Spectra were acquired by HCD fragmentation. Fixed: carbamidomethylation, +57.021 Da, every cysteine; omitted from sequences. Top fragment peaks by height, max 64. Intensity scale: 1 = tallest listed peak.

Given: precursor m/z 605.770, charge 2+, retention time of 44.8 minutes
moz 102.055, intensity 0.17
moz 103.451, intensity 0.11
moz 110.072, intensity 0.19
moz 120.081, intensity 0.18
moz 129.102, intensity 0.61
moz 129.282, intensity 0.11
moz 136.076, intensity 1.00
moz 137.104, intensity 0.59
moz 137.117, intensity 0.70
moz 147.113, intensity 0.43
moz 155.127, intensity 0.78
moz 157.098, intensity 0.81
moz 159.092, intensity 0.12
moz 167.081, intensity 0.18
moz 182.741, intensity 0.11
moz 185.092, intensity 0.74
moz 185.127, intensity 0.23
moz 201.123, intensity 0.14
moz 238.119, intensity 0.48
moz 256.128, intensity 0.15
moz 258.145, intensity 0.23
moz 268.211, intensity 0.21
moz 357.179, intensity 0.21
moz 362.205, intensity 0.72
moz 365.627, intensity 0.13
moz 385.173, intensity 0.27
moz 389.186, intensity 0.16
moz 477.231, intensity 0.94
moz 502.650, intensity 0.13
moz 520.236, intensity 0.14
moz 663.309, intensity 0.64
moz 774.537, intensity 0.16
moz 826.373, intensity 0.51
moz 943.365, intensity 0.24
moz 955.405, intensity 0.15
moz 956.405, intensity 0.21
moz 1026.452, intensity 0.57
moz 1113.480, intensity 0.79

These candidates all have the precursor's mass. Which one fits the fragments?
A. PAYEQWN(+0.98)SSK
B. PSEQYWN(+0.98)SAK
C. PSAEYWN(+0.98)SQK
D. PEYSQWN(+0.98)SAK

It's C: PSAEYWN(+0.98)SQK.

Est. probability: 98%
Marked peaks: y1 (147.113), y3 (362.205), y4 (477.231), y5 (663.309), y6 (826.373), y7 (955.405), y8 (1026.452), y9 (1113.480), b2 (185.092), b3 (256.128), b4 (385.173), y1-H2O (129.102), y2-NH3 (258.145), b2-H2O (167.081), b3-H2O (238.119), a2 (157.098), a4 (357.179), imm(E) (102.055), imm(Y) (136.076), imm(W) (159.092)